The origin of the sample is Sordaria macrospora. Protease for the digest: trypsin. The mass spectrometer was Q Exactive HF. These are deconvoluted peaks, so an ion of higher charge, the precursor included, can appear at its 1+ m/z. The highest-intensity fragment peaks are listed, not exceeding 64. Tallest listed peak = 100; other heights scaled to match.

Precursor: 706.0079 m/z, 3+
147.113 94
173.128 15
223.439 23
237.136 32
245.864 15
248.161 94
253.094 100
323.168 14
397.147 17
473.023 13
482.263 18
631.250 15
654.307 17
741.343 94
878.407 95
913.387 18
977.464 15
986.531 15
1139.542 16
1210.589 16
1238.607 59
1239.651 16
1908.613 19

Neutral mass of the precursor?
It is 2115.002 Da, since (m/z − 1.00728) × 3 gives that value.

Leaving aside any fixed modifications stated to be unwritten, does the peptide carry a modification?
The answer is no.

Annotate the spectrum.
147.11 y1
237.14 internal-VH
248.16 y2
253.09 b2
397.15 internal-HSGD
482.26 y4
654.31 y6
741.34 y7
878.41 y8
913.39 b7
977.46 y9
1139.54 b9
1238.61 b10

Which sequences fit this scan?
HDYRPEDLIVHSGDYATK
Estimated probability: 99%
Other possibilities: nothing close

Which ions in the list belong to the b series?
b2, b7, b9 and b10.

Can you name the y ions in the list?
y1, y2, y4, y6, y7, y8 and y9.